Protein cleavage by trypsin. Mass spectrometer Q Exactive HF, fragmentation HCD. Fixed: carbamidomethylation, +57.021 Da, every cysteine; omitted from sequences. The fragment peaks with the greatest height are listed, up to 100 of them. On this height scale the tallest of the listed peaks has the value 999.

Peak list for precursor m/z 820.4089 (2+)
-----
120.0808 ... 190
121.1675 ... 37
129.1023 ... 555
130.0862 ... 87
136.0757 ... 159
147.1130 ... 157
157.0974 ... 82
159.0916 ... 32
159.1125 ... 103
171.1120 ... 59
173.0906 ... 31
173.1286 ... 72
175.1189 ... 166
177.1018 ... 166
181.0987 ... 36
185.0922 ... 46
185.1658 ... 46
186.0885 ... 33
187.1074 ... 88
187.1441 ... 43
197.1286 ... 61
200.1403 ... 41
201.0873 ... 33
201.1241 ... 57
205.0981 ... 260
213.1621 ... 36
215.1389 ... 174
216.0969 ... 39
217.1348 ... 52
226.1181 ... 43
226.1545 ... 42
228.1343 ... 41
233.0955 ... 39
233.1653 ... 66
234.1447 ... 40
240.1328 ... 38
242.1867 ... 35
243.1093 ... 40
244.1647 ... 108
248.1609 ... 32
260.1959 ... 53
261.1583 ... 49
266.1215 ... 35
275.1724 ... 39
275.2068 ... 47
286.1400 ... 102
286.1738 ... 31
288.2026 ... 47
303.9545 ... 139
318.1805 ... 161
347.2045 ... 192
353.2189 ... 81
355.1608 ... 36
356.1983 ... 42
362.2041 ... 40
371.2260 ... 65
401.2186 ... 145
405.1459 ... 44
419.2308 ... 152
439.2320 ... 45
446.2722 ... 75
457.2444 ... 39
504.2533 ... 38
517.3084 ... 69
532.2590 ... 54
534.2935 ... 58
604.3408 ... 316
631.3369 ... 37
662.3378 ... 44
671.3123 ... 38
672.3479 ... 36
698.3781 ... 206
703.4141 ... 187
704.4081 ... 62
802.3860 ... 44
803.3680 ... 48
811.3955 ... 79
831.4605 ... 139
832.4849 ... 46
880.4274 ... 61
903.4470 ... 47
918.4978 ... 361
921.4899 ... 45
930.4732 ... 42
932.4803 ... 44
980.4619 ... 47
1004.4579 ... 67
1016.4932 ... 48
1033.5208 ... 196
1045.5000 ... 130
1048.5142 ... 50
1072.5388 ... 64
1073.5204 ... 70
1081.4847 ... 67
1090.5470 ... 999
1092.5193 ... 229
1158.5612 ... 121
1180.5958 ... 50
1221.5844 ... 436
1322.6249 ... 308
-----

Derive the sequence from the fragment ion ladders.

Given a precursor m/z of 820.4089 and a charge of 2+, the neutral mass equals 1638.803 Da.

Beginning at water plus a proton (19.018), read the y ions from the C-terminus:
y1 175.1189: +156.1011 = R
y3 347.2045: +172.0856 = perhaps A + T (order unknown)
y4 446.2722: +99.0677 = V
y5 517.3084: +71.0362 = A
y6 604.3408: +87.0324 = S
y7 703.4141: +99.0733 = V
y8 831.4605: +128.0464 = Q
y9 918.4978: +87.0373 = S
y10 1033.5208: +115.0230 = D
y11 1090.5470: +57.0262 = G
y12 1221.5844: +131.0374 = M
y13 1322.6249: +101.0405 = T
MH+ exceeds the last y ion by 317.19, corresponding to residues not identified by this step

b series, N-terminal end first, starting from the mass of a proton (1.007):
b2 205.0981: +204.0908 = perhaps F + G (order unknown)
b3 318.1805: +113.0824 = L/I
b4 419.2308: +101.0503 = T

Sequence with mass gaps: {204.0908}LTMGDSQVSAV{172.0856}R. Each L may be isoleucine.

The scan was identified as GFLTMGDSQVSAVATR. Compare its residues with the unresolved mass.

GF accounts for the 204.0908 gap (calc. 204.090).
AT accounts for the 172.0856 gap (calc. 172.085).
The peptide's calculated mass is 1638.804 Da.

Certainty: very strong, 99%
Assigned peaks: imm(F) at 120.0808 | VS-CO internal at 159.1125 | AV internal at 171.1120 | AT internal at 173.0906 | y_1 at 175.1189 | a_2 at 177.1018 | VS internal at 187.1074 | LT-CO internal at 187.1441 | LT-H2O internal at 197.1286 | QV-CO internal at 200.1403 | b_2 at 205.0981 | LT internal at 215.1389 | SQ internal at 216.0969 | QV internal at 228.1343 | TM internal at 233.0955 | FL-CO internal at 233.1653 | FL internal at 261.1583 | b_3 at 318.1805 | y_3 at 347.2045 | FLT internal at 362.2041 | b_4-H2O at 401.2186 | TMGD internal at 405.1459 | b_4 at 419.2308 | y_4 at 446.2722 | y_5 at 517.3084 | b_5-H2O at 532.2590 | y_6 at 604.3408 | y_7 at 703.4141 | precursor-H2O²⁺ at 811.3955 | y_8 at 831.4605 | y_9 at 918.4978 | y_10-NH3 at 1016.4932 | y_10 at 1033.5208 | y_11-H2O at 1072.5388 | y_11-NH3 at 1073.5204 | y_11 at 1090.5470 | y_12 at 1221.5844 | y_13 at 1322.6249